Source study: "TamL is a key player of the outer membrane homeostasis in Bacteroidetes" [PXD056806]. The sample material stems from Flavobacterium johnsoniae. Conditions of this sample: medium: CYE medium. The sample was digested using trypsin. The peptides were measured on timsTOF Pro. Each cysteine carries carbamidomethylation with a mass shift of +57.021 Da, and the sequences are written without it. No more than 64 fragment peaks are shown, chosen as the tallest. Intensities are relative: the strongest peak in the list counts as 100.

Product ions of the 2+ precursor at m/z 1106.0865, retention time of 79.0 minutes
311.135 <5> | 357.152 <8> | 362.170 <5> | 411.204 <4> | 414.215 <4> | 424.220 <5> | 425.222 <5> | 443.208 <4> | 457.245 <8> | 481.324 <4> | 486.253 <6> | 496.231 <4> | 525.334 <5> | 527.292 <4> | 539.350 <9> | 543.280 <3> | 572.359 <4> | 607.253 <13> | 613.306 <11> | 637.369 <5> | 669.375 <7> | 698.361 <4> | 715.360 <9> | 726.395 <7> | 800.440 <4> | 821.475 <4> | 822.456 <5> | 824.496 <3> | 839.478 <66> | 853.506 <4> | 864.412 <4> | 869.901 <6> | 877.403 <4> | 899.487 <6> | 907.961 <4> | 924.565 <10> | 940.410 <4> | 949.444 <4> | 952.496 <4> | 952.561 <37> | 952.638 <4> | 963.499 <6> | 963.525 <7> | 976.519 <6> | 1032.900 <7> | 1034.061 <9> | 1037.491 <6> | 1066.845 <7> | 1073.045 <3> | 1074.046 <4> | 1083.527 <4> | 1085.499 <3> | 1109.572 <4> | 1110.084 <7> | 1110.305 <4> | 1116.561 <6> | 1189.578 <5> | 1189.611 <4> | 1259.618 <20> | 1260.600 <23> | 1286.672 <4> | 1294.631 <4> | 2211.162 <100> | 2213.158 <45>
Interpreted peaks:
mz,ion
607.253,y5
949.444,y9
1259.618,y12 +PVN
899.487,y18^2
963.499,y19^2 +Q
414.215,b3 +VWQ
613.306,b6 +AGA
726.395,b7 +I
839.478,b8 +L
952.561,b9 +L
821.475,b8-H2O
822.456,b8-NH3
924.565,a9
2211.162,p
443.208,internal WQAG
Potential peptides:
  VWQAGAILLPVNSVGVMGDER: probable, 90%
Modified residues: none
Chemical formula: C98H159N27O29S
Calculated mass: 2210.1518 Da
Precursor error: +3.0 ppm
Share of listed intensity explained: 49%
Cleavages seen: 8 of 20
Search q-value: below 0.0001
Source protein: GMP synthase [glutamine-hydrolyzing] (guaA, A5FHB4)
Residues: 428-448
Taxon: Flavobacterium johnsoniae
Measured neutral mass: 2210.158 Da